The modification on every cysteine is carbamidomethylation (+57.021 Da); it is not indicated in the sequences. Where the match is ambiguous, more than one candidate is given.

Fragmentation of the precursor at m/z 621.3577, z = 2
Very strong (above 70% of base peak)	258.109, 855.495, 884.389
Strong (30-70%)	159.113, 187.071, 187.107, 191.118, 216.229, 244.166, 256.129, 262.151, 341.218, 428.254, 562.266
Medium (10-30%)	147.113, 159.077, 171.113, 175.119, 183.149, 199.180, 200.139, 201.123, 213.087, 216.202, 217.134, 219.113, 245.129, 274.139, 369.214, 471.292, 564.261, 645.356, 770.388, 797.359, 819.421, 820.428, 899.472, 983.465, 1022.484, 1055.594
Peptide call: SVSLPLSSPNIK
Assignment confidence: confident
Competing matches: -
Modified residues: none; Formula: C55H96N14O18; Matched intensity: 29%; Species: Bos taurus; Precursor neutral mass: 1240.701 Da; Residues whose order the peaks leave open: S1-V2, P5-L6, P9-I11
Annotated peaks: {"y8": 855.495, "b3-18": 256.129, "a2": 159.113, "y8^2": 428.254, "b2": 187.107, "b3": 274.139, "y1": 147.113, "y6": 645.356, "b4-18": 369.214, "y4": 471.292}

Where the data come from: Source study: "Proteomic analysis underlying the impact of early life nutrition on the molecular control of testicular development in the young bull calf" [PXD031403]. Species of origin: Bos taurus. Experimental condition: material: testes parenchyma. Proteins were cut into peptides with trypsin. For these measurements the instrument was Q Exactive and fragmentation was done by HCD.